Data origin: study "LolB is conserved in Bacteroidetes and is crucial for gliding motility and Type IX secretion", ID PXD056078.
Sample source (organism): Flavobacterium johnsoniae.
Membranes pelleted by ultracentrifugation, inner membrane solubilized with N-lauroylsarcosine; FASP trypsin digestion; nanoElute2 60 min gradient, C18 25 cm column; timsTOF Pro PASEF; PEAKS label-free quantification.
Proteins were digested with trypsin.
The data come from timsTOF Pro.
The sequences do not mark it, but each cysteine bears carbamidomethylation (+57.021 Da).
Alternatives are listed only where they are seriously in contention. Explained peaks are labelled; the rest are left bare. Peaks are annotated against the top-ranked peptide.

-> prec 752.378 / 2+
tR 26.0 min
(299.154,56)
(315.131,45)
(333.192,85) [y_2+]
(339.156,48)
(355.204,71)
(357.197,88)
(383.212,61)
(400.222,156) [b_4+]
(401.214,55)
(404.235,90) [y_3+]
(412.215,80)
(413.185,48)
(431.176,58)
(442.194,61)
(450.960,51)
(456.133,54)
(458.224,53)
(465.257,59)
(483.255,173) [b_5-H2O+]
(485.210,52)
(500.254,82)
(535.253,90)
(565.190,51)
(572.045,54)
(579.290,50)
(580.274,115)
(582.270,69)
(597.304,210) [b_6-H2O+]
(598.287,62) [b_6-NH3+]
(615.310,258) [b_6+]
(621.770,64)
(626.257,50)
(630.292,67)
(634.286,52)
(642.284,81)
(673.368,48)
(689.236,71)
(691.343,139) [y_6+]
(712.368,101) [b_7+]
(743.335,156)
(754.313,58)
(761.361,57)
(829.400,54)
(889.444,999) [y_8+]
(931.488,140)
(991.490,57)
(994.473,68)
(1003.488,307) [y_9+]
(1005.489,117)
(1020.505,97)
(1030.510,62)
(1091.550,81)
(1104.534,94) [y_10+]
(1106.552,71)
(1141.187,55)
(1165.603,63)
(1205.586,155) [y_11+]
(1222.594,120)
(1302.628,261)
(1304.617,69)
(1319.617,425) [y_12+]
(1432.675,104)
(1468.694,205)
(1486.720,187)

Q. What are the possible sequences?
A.
#1 ALNTTNPTGTEAWK (confidence 99%)

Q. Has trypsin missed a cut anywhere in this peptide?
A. No missed cleavages.

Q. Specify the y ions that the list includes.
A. y2, y3, y6, y8, y9, y10, y11 and y12.

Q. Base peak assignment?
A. It is y_8+ at m/z 889.444: the last 8 residues (PTGTEAWK), charge 1+.

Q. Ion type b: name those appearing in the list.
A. b4, b6 and b7.